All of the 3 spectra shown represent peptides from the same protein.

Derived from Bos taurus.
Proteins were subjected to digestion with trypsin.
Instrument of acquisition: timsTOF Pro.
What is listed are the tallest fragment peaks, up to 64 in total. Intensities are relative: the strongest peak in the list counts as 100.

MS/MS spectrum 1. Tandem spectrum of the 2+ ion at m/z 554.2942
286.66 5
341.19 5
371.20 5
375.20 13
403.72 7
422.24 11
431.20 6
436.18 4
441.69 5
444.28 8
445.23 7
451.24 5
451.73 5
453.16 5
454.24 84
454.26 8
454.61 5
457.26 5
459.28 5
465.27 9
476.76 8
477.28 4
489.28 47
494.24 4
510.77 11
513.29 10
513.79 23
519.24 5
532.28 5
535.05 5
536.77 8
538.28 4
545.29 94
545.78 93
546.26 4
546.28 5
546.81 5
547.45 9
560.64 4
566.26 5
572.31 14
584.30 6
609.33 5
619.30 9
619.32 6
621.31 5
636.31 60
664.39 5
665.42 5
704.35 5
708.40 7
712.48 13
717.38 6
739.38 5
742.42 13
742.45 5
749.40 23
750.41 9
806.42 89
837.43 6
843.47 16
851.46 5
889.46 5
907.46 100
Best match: SLTGLM(+15.99)SNIR 99%
Assignments:
286.66 5 n/a
341.19 5 n/a
371.20 5 n/a
375.20 13 y6^2
403.72 7 n/a
422.24 11 y8-CH4SO^2
431.20 6 n/a
436.18 4 n/a
441.69 5 n/a
444.28 8 n/a
445.23 7 y8-H2O^2
451.24 5 n/a
451.73 5 n/a
453.16 5 n/a
454.24 84 y8^2
454.26 8 b5-H2O
454.61 5 n/a
457.26 5 n/a
459.28 5 n/a
465.27 9 n/a
476.76 8 n/a
477.28 4 n/a
489.28 47 y4
494.24 4 n/a
510.77 11 y9^2
513.29 10 n/a
513.79 23 n/a
519.24 5 n/a
532.28 5 n/a
535.05 5 n/a
536.77 8 n/a
538.28 4 n/a
545.29 94 prec-H2O^2
545.78 93 prec-NH3^2
546.26 4 n/a
546.28 5 n/a
546.81 5 n/a
547.45 9 n/a
560.64 4 n/a
566.26 5 n/a
572.31 14 y5-CH4SO
584.30 6 n/a
609.33 5 n/a
619.30 9 n/a
619.32 6 n/a
621.31 5 n/a
636.31 60 y5
664.39 5 n/a
665.42 5 n/a
704.35 5 n/a
708.40 7 n/a
712.48 13 n/a
717.38 6 n/a
739.38 5 n/a
742.42 13 y7-CH4SO
742.45 5 n/a
749.40 23 y6
750.41 9 n/a
806.42 89 y7
837.43 6 n/a
843.47 16 y8-CH4SO
851.46 5 n/a
889.46 5 y8-H2O
907.46 100 y8

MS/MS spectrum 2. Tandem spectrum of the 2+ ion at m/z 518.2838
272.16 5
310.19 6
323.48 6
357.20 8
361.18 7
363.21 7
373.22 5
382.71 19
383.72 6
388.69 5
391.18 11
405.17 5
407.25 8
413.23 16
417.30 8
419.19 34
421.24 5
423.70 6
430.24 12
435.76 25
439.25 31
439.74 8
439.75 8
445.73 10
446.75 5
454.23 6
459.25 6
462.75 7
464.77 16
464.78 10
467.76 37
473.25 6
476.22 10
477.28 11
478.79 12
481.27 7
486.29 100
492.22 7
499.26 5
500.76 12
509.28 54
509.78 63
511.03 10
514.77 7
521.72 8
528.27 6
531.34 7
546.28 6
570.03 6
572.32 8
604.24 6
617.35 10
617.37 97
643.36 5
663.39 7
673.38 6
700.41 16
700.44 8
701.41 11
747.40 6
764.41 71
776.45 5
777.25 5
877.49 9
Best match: TGLM(+15.99)SNIRK 95%
Assignments:
272.16 5 b3
310.19 6 n/a
323.48 6 n/a
357.20 8 n/a
361.18 7 n/a
363.21 7 n/a
373.22 5 n/a
382.71 19 y6^2
383.72 6 n/a
388.69 5 n/a
391.18 11 n/a
405.17 5 n/a
407.25 8 y7-CH4SO^2
413.23 16 n/a
417.30 8 n/a
419.19 34 b4
421.24 5 n/a
423.70 6 n/a
430.24 12 y7-H2O^2
435.76 25 y8-CH4SO^2
439.25 31 y7^2
439.74 8 n/a
439.75 8 n/a
445.73 10 n/a
446.75 5 n/a
454.23 6 n/a
459.25 6 y8-NH3^2
462.75 7 n/a
464.77 16 n/a
464.78 10 n/a
467.76 37 y8^2
473.25 6 n/a
476.22 10 n/a
477.28 11 n/a
478.79 12 n/a
481.27 7 n/a
486.29 100 prec-CH4SO^2
492.22 7 n/a
499.26 5 n/a
500.76 12 n/a
509.28 54 prec-H2O^2
509.78 63 prec-NH3^2
511.03 10 n/a
514.77 7 n/a
521.72 8 n/a
528.27 6 n/a
531.34 7 n/a
546.28 6 n/a
570.03 6 n/a
572.32 8 n/a
604.24 6 n/a
617.35 10 n/a
617.37 97 y5
643.36 5 n/a
663.39 7 n/a
673.38 6 n/a
700.41 16 y6-CH4SO
700.44 8 n/a
701.41 11 n/a
747.40 6 n/a
764.41 71 y6
776.45 5 n/a
777.25 5 n/a
877.49 9 y7

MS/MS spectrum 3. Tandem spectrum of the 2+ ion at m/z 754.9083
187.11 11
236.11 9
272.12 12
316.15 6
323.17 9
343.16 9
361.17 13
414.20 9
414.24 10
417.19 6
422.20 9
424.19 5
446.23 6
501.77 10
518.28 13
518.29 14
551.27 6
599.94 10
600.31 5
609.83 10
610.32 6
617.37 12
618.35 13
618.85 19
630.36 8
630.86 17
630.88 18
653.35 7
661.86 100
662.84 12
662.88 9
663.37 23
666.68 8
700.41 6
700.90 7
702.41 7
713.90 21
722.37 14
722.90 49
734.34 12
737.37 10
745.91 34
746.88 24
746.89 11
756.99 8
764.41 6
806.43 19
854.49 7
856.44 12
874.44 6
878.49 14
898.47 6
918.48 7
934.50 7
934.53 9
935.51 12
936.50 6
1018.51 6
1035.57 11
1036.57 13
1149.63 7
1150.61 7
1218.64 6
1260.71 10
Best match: SVSSLTGLM(+15.99)SNIRK 99%
Assignments:
187.11 11 n/a
236.11 9 n/a
272.12 12 n/a
316.15 6 n/a
323.17 9 n/a
343.16 9 b4-H2O
361.17 13 b4
414.20 9 n/a
414.24 10 n/a
417.19 6 n/a
422.20 9 n/a
424.19 5 n/a
446.23 6 n/a
501.77 10 n/a
518.28 13 y9^2
518.29 14 n/a
551.27 6 n/a
599.94 10 n/a
600.31 5 n/a
609.83 10 y11-NH3^2
610.32 6 n/a
617.37 12 y5
618.35 13 y11^2
618.85 19 n/a
630.36 8 n/a
630.86 17 n/a
630.88 18 n/a
653.35 7 y12-NH3^2
661.86 100 y12^2
662.84 12 n/a
662.88 9 n/a
663.37 23 n/a
666.68 8 n/a
700.41 6 y6-CH4SO
700.90 7 n/a
702.41 7 n/a
713.90 21 n/a
722.37 14 n/a
722.90 49 prec-CH4SO^2
734.34 12 n/a
737.37 10 n/a
745.91 34 prec-H2O^2
746.88 24 n/a
746.89 11 n/a
756.99 8 n/a
764.41 6 y6
806.43 19 n/a
854.49 7 n/a
856.44 12 n/a
874.44 6 b9-H2O
878.49 14 n/a
898.47 6 n/a
918.48 7 n/a
934.50 7 y8
934.53 9 n/a
935.51 12 n/a
936.50 6 n/a
1018.51 6 n/a
1035.57 11 y9
1036.57 13 y9 13C
1149.63 7 n/a
1150.61 7 n/a
1218.64 6 y11-NH3
1260.71 10 n/a

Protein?
BPI fold containing family A, member 2C (BSP30C, Q0PH99).

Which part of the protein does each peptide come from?
SVSSLTGLMSNIRK (188-201), SLTGLMSNIR (191-200), TGLMSNIRK (193-201).

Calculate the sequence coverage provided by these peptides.
Covered: 14 of 251 residues = 6%.